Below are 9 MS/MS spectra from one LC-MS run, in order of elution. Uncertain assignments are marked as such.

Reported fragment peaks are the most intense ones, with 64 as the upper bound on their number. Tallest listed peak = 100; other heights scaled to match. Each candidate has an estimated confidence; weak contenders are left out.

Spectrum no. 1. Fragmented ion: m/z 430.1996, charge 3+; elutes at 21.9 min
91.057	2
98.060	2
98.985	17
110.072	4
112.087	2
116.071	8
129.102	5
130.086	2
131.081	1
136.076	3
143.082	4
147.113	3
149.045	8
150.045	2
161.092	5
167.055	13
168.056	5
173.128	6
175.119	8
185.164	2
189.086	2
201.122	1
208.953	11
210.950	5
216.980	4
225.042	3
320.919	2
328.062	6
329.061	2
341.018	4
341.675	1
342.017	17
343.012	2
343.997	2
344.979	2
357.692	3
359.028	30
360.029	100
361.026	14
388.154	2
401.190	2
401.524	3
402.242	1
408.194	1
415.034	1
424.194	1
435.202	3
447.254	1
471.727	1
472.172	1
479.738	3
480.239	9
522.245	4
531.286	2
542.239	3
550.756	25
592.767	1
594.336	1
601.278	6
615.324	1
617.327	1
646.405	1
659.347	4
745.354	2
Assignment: STGWREHMER - 99%
PTMs: none
Calculated monoisotopic mass: 1287.5779 Da
Precursor mass error: -0.7 ppm
Intensity explained: 17%
Bonds covered: 5 of 9
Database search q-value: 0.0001
Species: Mus musculus
Order not shown by the fragments: W4-H7, M8-E9
Peaks accounted for:
91.057	2	n/a
98.060	2	n/a
98.985	17	n/a
110.072	4	H immonium
112.087	2	R-NH3 immonium
116.071	8	n/a
129.102	5	n/a
130.086	2	n/a
131.081	1	n/a
136.076	3	n/a
143.082	4	n/a
147.113	3	n/a
149.045	8	n/a
150.045	2	n/a
161.092	5	a2
167.055	13	n/a
168.056	5	n/a
173.128	6	n/a
175.119	8	y1
185.164	2	n/a
189.086	2	b2
201.122	1	n/a
208.953	11	n/a
210.950	5	n/a
216.980	4	n/a
225.042	3	n/a
320.919	2	n/a
328.062	6	n/a
329.061	2	n/a
341.018	4	n/a
341.675	1	n/a
342.017	17	n/a
343.012	2	n/a
343.997	2	n/a
344.979	2	n/a
357.692	3	n/a
359.028	30	n/a
360.029	100	n/a
361.026	14	n/a
388.154	2	n/a
401.190	2	y9+++
401.524	3	y9+++ M+1
402.242	1	n/a
408.194	1	n/a
415.034	1	n/a
424.194	1	parent-H2O+++
435.202	3	y3
447.254	1	n/a
471.727	1	n/a
472.172	1	n/a
479.738	3	n/a
480.239	9	n/a
522.245	4	y7++
531.286	2	n/a
542.239	3	y8-NH3++
550.756	25	y8++
592.767	1	y9-NH3++
594.336	1	n/a
601.278	6	y9++
615.324	1	n/a
617.327	1	n/a
646.405	1	n/a
659.347	4	n/a
745.354	2	n/a

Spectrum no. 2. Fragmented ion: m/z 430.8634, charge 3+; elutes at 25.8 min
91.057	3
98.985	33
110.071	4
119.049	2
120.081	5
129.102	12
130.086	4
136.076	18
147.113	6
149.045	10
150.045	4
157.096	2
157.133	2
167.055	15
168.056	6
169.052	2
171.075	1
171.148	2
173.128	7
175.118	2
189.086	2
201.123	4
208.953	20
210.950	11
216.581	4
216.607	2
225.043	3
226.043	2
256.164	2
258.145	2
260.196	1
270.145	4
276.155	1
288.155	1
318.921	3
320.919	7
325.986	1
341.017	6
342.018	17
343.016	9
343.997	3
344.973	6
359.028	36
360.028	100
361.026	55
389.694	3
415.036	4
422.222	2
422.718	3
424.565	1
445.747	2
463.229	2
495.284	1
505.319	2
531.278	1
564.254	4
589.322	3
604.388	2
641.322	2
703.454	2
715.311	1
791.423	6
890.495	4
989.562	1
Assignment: YSDFHDLHEK - 90%
PTMs: none
Calculated monoisotopic mass: 1289.5677 Da
Precursor mass error: +0.5 ppm
Intensity explained: 13%
Bonds covered: 6 of 9
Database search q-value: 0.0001
Species: Mus musculus
Order not shown by the fragments: S2-D3, D6-H8
Peaks accounted for:
91.057	3	n/a
98.985	33	n/a
110.071	4	H immonium
119.049	2	n/a
120.081	5	F immonium
129.102	12	y1-H2O
130.086	4	y1-NH3
136.076	18	Y immonium
147.113	6	y1
149.045	10	n/a
150.045	4	n/a
157.096	2	n/a
157.133	2	n/a
167.055	15	n/a
168.056	6	n/a
169.052	2	n/a
171.075	1	n/a
171.148	2	n/a
173.128	7	n/a
175.118	2	n/a
189.086	2	n/a
201.123	4	n/a
208.953	20	n/a
210.950	11	n/a
216.581	4	n/a
216.607	2	n/a
225.043	3	n/a
226.043	2	n/a
256.164	2	n/a
258.145	2	y2-H2O
260.196	1	n/a
270.145	4	n/a
276.155	1	y2
288.155	1	n/a
318.921	3	n/a
320.919	7	n/a
325.986	1	n/a
341.017	6	n/a
342.018	17	n/a
343.016	9	n/a
343.997	3	n/a
344.973	6	n/a
359.028	36	n/a
360.028	100	n/a
361.026	55	n/a
389.694	3	y6++
415.036	4	n/a
422.222	2	n/a
422.718	3	n/a
424.565	1	n/a
445.747	2	n/a
463.229	2	y7++
495.284	1	n/a
505.319	2	n/a
531.278	1	n/a
564.254	4	y9++
589.322	3	n/a
604.388	2	n/a
641.322	2	y5
703.454	2	n/a
715.311	1	n/a
791.423	6	n/a
890.495	4	n/a
989.562	1	n/a

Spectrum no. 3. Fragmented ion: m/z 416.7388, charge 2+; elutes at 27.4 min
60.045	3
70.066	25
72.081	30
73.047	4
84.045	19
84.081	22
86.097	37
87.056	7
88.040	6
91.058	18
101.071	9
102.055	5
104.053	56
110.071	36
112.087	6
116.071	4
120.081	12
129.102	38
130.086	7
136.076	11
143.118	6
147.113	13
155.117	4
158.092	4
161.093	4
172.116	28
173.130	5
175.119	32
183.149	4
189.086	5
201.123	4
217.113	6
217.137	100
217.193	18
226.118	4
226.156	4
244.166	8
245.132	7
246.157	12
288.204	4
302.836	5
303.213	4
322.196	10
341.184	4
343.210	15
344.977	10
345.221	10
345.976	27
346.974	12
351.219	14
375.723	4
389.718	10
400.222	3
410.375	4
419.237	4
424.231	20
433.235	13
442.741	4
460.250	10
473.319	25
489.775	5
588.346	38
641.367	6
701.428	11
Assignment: MLDGLRK - 98%
PTMs: none
Calculated monoisotopic mass: 831.4637 Da
Precursor mass error: -0.7 ppm
Intensity explained: 43%
Bonds covered: 5 of 6
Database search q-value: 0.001
Species: Mus musculus
Order not shown by the fragments: G4-L5
Peaks accounted for:
60.045	3	n/a
70.066	25	n/a
72.081	30	n/a
73.047	4	n/a
84.045	19	n/a
84.081	22	K-NH3 immonium
86.097	37	L/I immonium
87.056	7	n/a
88.040	6	D immonium
91.058	18	n/a
101.071	9	n/a
102.055	5	n/a
104.053	56	M immonium
110.071	36	n/a
112.087	6	R-NH3 immonium
116.071	4	n/a
120.081	12	n/a
129.102	38	y1-H2O
130.086	7	y1-NH3
136.076	11	n/a
143.118	6	n/a
147.113	13	y1
155.117	4	n/a
158.092	4	n/a
161.093	4	n/a
172.116	28	n/a
173.130	5	n/a
175.119	32	n/a
183.149	4	n/a
189.086	5	n/a
201.123	4	n/a
217.113	6	n/a
217.137	100	a2
217.193	18	n/a
226.118	4	n/a
226.156	4	n/a
244.166	8	n/a
245.132	7	b2
246.157	12	n/a
288.204	4	n/a
302.836	5	n/a
303.213	4	y2
322.196	10	n/a
341.184	4	n/a
343.210	15	n/a
344.977	10	n/a
345.221	10	n/a
345.976	27	n/a
346.974	12	n/a
351.219	14	y6++
375.723	4	n/a
389.718	10	n/a
400.222	3	n/a
410.375	4	n/a
419.237	4	n/a
424.231	20	n/a
433.235	13	n/a
442.741	4	n/a
460.250	10	n/a
473.319	25	y4
489.775	5	n/a
588.346	38	y5
641.367	6	n/a
701.428	11	y6

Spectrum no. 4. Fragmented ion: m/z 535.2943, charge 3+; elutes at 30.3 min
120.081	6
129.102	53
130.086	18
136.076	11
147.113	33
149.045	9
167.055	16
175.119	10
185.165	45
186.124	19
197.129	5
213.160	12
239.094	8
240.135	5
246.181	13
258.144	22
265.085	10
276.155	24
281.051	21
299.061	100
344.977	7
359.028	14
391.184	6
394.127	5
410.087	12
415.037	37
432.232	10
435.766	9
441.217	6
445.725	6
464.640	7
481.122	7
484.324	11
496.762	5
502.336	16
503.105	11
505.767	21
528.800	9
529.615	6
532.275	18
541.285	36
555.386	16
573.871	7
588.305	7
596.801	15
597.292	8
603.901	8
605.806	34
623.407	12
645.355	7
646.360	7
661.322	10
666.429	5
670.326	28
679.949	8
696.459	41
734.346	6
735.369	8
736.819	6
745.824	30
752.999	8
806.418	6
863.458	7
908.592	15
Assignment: YLRDADRQVLAQR - 90%
PTMs: none
Calculated monoisotopic mass: 1602.8590 Da
Precursor mass error: +1.3 ppm
Intensity explained: 6%
Bonds covered: 4 of 12
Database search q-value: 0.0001
Species: Mus musculus
Order not shown by the fragments: Y1-D4, A5-D6, Q8-Q12
Peaks accounted for:
120.081	6	n/a
129.102	53	n/a
130.086	18	n/a
136.076	11	Y immonium
147.113	33	n/a
149.045	9	n/a
167.055	16	n/a
175.119	10	y1
185.165	45	n/a
186.124	19	n/a
197.129	5	n/a
213.160	12	n/a
239.094	8	n/a
240.135	5	n/a
246.181	13	n/a
258.144	22	n/a
265.085	10	n/a
276.155	24	n/a
281.051	21	n/a
299.061	100	n/a
344.977	7	n/a
359.028	14	n/a
391.184	6	n/a
394.127	5	n/a
410.087	12	n/a
415.037	37	n/a
432.232	10	n/a
435.766	9	y7++
441.217	6	n/a
445.725	6	b7++
464.640	7	n/a
481.122	7	n/a
484.324	11	n/a
496.762	5	n/a
502.336	16	n/a
503.105	11	n/a
505.767	21	n/a
528.800	9	y9++
529.615	6	parent-NH3+++
532.275	18	n/a
541.285	36	n/a
555.386	16	n/a
573.871	7	n/a
588.305	7	n/a
596.801	15	n/a
597.292	8	n/a
603.901	8	n/a
605.806	34	n/a
623.407	12	n/a
645.355	7	n/a
646.360	7	n/a
661.322	10	n/a
666.429	5	n/a
670.326	28	n/a
679.949	8	n/a
696.459	41	n/a
734.346	6	b6
735.369	8	n/a
736.819	6	n/a
745.824	30	n/a
752.999	8	n/a
806.418	6	n/a
863.458	7	n/a
908.592	15	n/a

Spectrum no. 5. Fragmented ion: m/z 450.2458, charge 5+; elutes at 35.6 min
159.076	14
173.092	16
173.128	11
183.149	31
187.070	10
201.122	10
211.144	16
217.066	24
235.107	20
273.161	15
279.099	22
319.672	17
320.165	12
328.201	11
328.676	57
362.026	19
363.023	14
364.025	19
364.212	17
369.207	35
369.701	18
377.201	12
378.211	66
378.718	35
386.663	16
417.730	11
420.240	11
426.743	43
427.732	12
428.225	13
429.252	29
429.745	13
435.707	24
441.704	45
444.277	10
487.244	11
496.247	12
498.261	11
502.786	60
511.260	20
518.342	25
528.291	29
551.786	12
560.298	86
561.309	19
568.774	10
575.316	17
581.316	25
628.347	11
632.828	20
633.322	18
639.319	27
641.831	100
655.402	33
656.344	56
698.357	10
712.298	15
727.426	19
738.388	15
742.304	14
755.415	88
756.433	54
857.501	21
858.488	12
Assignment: [Acetyl]-SKRNQVSYVRPAEPAFLSR - 60%
Peaks accounted for:
159.076	14	n/a
173.092	16	n/a
173.128	11	n/a
183.149	31	n/a
187.070	10	n/a
201.122	10	n/a
211.144	16	n/a
217.066	24	n/a
235.107	20	n/a
273.161	15	n/a
279.099	22	n/a
319.672	17	b5-H2O++
320.165	12	b5-NH3++
328.201	11	n/a
328.676	57	b5++
362.026	19	n/a
363.023	14	n/a
364.025	19	n/a
364.212	17	n/a
369.207	35	b6-H2O++
369.701	18	b6-NH3++
377.201	12	n/a
378.211	66	b6++
378.718	35	n/a
386.663	16	n/a
417.730	11	n/a
420.240	11	n/a
426.743	43	n/a
427.732	12	n/a
428.225	13	n/a
429.252	29	n/a
429.745	13	n/a
435.707	24	n/a
441.704	45	n/a
444.277	10	n/a
487.244	11	n/a
496.247	12	n/a
498.261	11	y13+++
502.786	60	n/a
511.260	20	b4-NH3
518.342	25	n/a
528.291	29	b4
551.786	12	n/a
560.298	86	n/a
561.309	19	n/a
568.774	10	n/a
575.316	17	n/a
581.316	25	n/a
628.347	11	a5
632.828	20	n/a
633.322	18	n/a
639.319	27	b5-NH3
641.831	100	n/a
655.402	33	n/a
656.344	56	b5
698.357	10	n/a
712.298	15	n/a
727.426	19	n/a
738.388	15	b6-NH3
742.304	14	n/a
755.415	88	b6
756.433	54	n/a
857.501	21	n/a
858.488	12	n/a

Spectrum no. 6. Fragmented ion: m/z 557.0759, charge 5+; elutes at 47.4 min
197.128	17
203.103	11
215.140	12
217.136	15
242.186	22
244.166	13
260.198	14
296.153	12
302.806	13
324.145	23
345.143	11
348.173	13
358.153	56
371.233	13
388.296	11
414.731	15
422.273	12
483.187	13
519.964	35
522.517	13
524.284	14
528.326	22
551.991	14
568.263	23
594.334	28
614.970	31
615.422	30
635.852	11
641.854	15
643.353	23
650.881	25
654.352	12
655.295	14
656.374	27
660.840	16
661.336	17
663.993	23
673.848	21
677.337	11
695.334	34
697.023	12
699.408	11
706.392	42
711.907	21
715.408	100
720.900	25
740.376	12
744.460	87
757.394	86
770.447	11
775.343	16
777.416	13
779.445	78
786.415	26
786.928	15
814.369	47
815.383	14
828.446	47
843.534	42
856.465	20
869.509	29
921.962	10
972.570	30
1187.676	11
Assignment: LVHTEDPFTDEHKERQEVEMLAK - 60%
Peaks accounted for:
197.128	17	n/a
203.103	11	n/a
215.140	12	n/a
217.136	15	n/a
242.186	22	n/a
244.166	13	n/a
260.198	14	n/a
296.153	12	n/a
302.806	13	n/a
324.145	23	n/a
345.143	11	n/a
348.173	13	b6++
358.153	56	n/a
371.233	13	n/a
388.296	11	n/a
414.731	15	n/a
422.273	12	n/a
483.187	13	n/a
519.964	35	n/a
522.517	13	n/a
524.284	14	n/a
528.326	22	n/a
551.991	14	n/a
568.263	23	n/a
594.334	28	n/a
614.970	31	y15+++
615.422	30	n/a
635.852	11	n/a
641.854	15	n/a
643.353	23	n/a
650.881	25	n/a
654.352	12	n/a
655.295	14	n/a
656.374	27	n/a
660.840	16	n/a
661.336	17	n/a
663.993	23	y16+++
673.848	21	n/a
677.337	11	n/a
695.334	34	b6
697.023	12	n/a
699.408	11	n/a
706.392	42	n/a
711.907	21	n/a
715.408	100	n/a
720.900	25	n/a
740.376	12	n/a
744.460	87	n/a
757.394	86	n/a
770.447	11	n/a
775.343	16	n/a
777.416	13	n/a
779.445	78	n/a
786.415	26	n/a
786.928	15	n/a
814.369	47	n/a
815.383	14	n/a
828.446	47	n/a
843.534	42	n/a
856.465	20	n/a
869.509	29	n/a
921.962	10	n/a
972.570	30	n/a
1187.676	11	n/a
Likely co-fragmented peptide: HWPFM[Oxidation]VVNDAGRPK [z=3] - 244.17 is y2 | 324.15 is b2 | 528.33 is y5 | 568.26 is b4 | 643.35 is y6 | 757.39 is y7 | 814.37 is b6 | 856.47 is y8

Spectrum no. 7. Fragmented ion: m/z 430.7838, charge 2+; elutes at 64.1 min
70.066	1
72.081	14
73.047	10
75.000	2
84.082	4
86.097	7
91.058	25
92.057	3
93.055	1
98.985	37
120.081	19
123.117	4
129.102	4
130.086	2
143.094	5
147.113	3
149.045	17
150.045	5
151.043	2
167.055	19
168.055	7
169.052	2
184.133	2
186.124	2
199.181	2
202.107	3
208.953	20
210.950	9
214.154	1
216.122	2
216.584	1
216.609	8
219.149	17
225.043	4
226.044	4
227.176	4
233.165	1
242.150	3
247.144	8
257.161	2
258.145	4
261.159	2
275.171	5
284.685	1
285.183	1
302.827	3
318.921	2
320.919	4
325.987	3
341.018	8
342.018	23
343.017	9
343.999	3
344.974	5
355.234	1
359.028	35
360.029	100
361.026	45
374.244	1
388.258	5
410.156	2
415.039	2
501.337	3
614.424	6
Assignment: VFLLLQK - 95%
PTMs: none
Calculated monoisotopic mass: 859.5531 Da
Precursor mass error: -0.1 ppm
Intensity explained: 18%
Bonds covered: 5 of 6
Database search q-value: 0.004
Species: Mus musculus
Order not shown by the fragments: V1-F2
Peaks accounted for:
70.066	1	n/a
72.081	14	V immonium
73.047	10	n/a
75.000	2	n/a
84.082	4	K-NH3 immonium
86.097	7	L/I immonium
91.058	25	n/a
92.057	3	n/a
93.055	1	n/a
98.985	37	n/a
120.081	19	F immonium
123.117	4	n/a
129.102	4	y1-H2O
130.086	2	y1-NH3
143.094	5	n/a
147.113	3	y1
149.045	17	n/a
150.045	5	n/a
151.043	2	n/a
167.055	19	n/a
168.055	7	n/a
169.052	2	n/a
184.133	2	n/a
186.124	2	n/a
199.181	2	n/a
202.107	3	n/a
208.953	20	n/a
210.950	9	n/a
214.154	1	n/a
216.122	2	n/a
216.584	1	n/a
216.609	8	n/a
219.149	17	a2
225.043	4	n/a
226.044	4	n/a
227.176	4	n/a
233.165	1	n/a
242.150	3	n/a
247.144	8	b2
257.161	2	y2-H2O
258.145	4	y2-NH3
261.159	2	n/a
275.171	5	y2
284.685	1	n/a
285.183	1	n/a
302.827	3	n/a
318.921	2	n/a
320.919	4	n/a
325.987	3	n/a
341.018	8	n/a
342.018	23	n/a
343.017	9	n/a
343.999	3	n/a
344.974	5	n/a
355.234	1	n/a
359.028	35	n/a
360.029	100	n/a
361.026	45	n/a
374.244	1	n/a
388.258	5	y3
410.156	2	n/a
415.039	2	n/a
501.337	3	y4
614.424	6	y5

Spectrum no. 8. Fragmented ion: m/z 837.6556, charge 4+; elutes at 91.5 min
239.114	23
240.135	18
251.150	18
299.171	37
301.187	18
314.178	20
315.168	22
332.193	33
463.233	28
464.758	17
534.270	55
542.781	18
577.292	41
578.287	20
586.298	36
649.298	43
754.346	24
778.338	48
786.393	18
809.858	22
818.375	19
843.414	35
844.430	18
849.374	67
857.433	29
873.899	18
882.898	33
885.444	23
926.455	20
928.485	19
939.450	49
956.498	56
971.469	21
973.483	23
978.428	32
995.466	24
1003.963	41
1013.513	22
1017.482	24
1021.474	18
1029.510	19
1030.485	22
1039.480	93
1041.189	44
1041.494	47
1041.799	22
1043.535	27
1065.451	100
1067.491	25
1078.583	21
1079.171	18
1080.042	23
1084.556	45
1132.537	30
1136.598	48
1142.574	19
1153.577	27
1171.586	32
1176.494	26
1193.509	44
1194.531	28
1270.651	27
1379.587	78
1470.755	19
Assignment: LNAMERQLQSVAELEQKWQSEAEDAMQGK - 99%
PTMs: none
Calculated monoisotopic mass: 3346.5922 Da
Precursor mass error: +0.3 ppm
Intensity explained: 62%
Bonds covered: 20 of 28
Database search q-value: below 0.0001
Species: Mus musculus
Order not shown by the fragments: L1-A3, M4-Q7, E13-L14, Q27-K29
Peaks accounted for:
239.114	23	n/a
240.135	18	n/a
251.150	18	n/a
299.171	37	b3
301.187	18	n/a
314.178	20	n/a
315.168	22	y3-NH3
332.193	33	y3
463.233	28	y4
464.758	17	n/a
534.270	55	y5
542.781	18	b9++
577.292	41	b10-H2O++
578.287	20	n/a
586.298	36	b10++
649.298	43	y6
754.346	24	y13++
778.338	48	y7
786.393	18	n/a
809.858	22	y14-NH3++
818.375	19	y14++
843.414	35	b7
844.430	18	n/a
849.374	67	y8
857.433	29	b22+++
873.899	18	y15-H2O++
882.898	33	y15++
885.444	23	n/a
926.455	20	n/a
928.485	19	n/a
939.450	49	n/a
956.498	56	b8
971.469	21	n/a
973.483	23	n/a
978.428	32	y9
995.466	24	n/a
1003.963	41	y17++
1013.513	22	n/a
1017.482	24	n/a
1021.474	18	n/a
1029.510	19	n/a
1030.485	22	y18-H2O++
1039.480	93	y18++
1041.189	44	n/a
1041.494	47	n/a
1041.799	22	n/a
1043.535	27	n/a
1065.451	100	y10
1067.491	25	n/a
1078.583	21	n/a
1079.171	18	n/a
1080.042	23	n/a
1084.556	45	b9
1132.537	30	y20++
1136.598	48	n/a
1142.574	19	n/a
1153.577	27	b10-H2O
1171.586	32	b10
1176.494	26	y11-NH3
1193.509	44	y11
1194.531	28	n/a
1270.651	27	b11
1379.587	78	y12
1470.755	19	n/a

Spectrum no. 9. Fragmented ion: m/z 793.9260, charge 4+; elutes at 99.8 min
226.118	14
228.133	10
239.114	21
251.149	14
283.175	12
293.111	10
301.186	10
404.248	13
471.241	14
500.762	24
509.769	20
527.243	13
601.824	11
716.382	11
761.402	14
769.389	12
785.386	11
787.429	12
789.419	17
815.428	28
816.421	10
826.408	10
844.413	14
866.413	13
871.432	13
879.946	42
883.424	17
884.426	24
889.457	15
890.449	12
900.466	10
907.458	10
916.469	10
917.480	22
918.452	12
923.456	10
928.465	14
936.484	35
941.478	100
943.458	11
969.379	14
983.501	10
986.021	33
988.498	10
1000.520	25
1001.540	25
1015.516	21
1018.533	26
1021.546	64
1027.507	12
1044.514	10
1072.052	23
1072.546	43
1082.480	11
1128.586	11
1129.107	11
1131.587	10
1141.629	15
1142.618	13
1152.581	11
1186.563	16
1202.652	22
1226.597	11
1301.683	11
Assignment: DYQRLLQTIAVLEAQRSQAVQDLESLGK - 90%
PTMs: none
Calculated monoisotopic mass: 3171.6888 Da
Precursor mass error: -4.4 ppm
Intensity explained: 40%
Bonds covered: 11 of 27
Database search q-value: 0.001
Species: Mus musculus
Order not shown by the fragments: D1-L6, A14-V20, D22-E24, S25-K28
Peaks accounted for:
226.118	14	n/a
228.133	10	n/a
239.114	21	n/a
251.149	14	n/a
283.175	12	n/a
293.111	10	n/a
301.186	10	n/a
404.248	13	y4
471.241	14	n/a
500.762	24	b8-H2O++
509.769	20	b8++
527.243	13	n/a
601.824	11	b10++
716.382	11	n/a
761.402	14	y7
769.389	12	n/a
785.386	11	n/a
787.429	12	n/a
789.419	17	b6
815.428	28	y15++
816.421	10	n/a
826.408	10	n/a
844.413	14	n/a
866.413	13	n/a
871.432	13	y16-NH3++
879.946	42	y16++
883.424	17	n/a
884.426	24	n/a
889.457	15	y8
890.449	12	n/a
900.466	10	b7-NH3
907.458	10	n/a
916.469	10	n/a
917.480	22	b7
918.452	12	n/a
923.456	10	n/a
928.465	14	n/a
936.484	35	y17++
941.478	100	n/a
943.458	11	n/a
969.379	14	n/a
983.501	10	n/a
986.021	33	y18++
988.498	10	n/a
1000.520	25	b8-H2O
1001.540	25	n/a
1015.516	21	n/a
1018.533	26	b8
1021.546	64	y19++
1027.507	12	n/a
1044.514	10	n/a
1072.052	23	n/a
1072.546	43	n/a
1082.480	11	n/a
1128.586	11	y21++
1129.107	11	n/a
1131.587	10	n/a
1141.629	15	n/a
1142.618	13	b20++
1152.581	11	n/a
1186.563	16	n/a
1202.652	22	b10
1226.597	11	n/a
1301.683	11	n/a

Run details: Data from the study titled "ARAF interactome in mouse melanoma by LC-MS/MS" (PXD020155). The origin of the sample is Mus musculus. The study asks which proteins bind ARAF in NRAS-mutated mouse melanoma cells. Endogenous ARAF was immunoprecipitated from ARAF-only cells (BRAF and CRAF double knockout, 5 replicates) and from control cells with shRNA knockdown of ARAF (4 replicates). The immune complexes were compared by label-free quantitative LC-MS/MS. Sample details: strain: NRAS-mutated mouse melanoma cells; material: cultured melanoma cells; medium: HAM F-12 with 10% fetal bovine serum; extract: anti-ARAF immunoprecipitation, on-bead tryptic digest. Peptides were generated by digestion with trypsin. Peptides were fragmented with HCD and the spectra were recorded on Q Exactive HF-X.